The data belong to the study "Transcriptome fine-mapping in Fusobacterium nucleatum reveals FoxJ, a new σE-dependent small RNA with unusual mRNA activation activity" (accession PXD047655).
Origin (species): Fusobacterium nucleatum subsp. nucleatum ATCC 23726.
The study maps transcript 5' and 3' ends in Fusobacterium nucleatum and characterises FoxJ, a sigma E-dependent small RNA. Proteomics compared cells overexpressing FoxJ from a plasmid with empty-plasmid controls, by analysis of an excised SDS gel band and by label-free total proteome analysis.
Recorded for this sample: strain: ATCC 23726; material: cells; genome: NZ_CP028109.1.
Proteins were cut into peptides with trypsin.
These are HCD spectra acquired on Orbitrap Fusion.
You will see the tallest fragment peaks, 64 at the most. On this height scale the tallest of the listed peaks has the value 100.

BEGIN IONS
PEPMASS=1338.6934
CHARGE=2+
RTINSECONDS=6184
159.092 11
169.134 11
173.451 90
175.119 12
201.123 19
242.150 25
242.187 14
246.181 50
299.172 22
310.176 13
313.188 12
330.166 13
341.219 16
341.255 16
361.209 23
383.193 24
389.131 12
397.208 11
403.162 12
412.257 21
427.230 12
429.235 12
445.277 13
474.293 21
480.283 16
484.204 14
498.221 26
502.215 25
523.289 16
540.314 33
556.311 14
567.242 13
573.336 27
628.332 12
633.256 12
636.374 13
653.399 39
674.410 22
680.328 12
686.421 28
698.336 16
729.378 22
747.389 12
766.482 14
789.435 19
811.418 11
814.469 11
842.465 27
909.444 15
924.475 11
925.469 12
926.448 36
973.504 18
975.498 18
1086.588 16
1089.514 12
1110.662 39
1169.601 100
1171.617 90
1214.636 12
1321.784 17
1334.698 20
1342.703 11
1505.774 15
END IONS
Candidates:
* IKVDGDTIMLQQYPVADDSLIDVK (confidence 99%)
Modifications: none
Error: -0.2 ppm
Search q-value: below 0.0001
Protein: Valine--tRNA ligase (valS, Q8RHK3)
Protein's organism: Fusobacterium nucleatum
Observed mass: 2675.372 Da
Residues whose order the peaks leave open: I1-K2, D4-D6, P14-V15, A16-D17, S19-L20, V23-K24
What each peak is:
246.181,y2
361.209,y3
474.293,y4
674.410,y6
789.435,y7
975.498,y9
1171.617,y11
242.187,b2
341.255,b3
628.332,b6
729.378,b7
842.465,b8
973.504,b9
1086.588,b10
1214.636,b11
1342.703,b12
1505.774,b13
814.469,a8
330.166,int(DTI)
383.193,int(PVAD)
389.131,int(DGDT)
429.235,int(DSLI)
498.221,int(PVADD)